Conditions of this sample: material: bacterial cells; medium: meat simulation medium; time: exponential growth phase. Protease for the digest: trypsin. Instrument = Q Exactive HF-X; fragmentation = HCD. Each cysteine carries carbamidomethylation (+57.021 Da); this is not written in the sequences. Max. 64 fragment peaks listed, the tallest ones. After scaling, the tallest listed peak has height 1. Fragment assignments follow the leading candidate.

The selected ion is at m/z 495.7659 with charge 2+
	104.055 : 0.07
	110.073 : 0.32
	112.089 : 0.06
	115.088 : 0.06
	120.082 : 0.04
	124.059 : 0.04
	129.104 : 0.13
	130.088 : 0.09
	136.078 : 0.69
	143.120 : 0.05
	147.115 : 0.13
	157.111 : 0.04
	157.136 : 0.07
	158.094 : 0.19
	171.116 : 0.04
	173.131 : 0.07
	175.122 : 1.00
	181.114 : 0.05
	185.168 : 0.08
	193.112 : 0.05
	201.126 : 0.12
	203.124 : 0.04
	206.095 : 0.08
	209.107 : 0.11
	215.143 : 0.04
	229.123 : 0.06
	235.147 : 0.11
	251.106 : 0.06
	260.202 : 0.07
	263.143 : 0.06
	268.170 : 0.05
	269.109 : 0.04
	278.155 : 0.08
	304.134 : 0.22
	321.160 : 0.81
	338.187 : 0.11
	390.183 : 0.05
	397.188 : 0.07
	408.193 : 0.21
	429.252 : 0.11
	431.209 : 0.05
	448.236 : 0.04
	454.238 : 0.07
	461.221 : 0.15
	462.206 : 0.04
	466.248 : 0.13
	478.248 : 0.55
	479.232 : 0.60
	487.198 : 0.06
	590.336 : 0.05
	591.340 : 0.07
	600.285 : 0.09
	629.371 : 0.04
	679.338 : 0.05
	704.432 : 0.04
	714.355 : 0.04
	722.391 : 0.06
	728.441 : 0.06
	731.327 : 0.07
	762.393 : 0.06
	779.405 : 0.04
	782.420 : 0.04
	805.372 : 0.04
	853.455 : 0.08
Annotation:
immonium M: 104.055
immonium H: 110.073
y1-H2O: 129.104
y1-NH3: 130.088
immonium Y: 136.078
y1: 147.115
a2: 181.114
b2: 209.107
y2: 260.202
b4: 487.198
b5: 600.285
b6: 731.327
y6: 782.420
y7: 853.455
Call: HAYDLMLK
P(correct): 99%
Competing matches: none close
Modified residues: none | Elemental formula: C45H71N11O12S | Monoisotopic mass: 989.5004 Da | Intensity explained: 24% | Precursor neutral mass: 989.517 Da | Stretches of unproven order: Y3-D4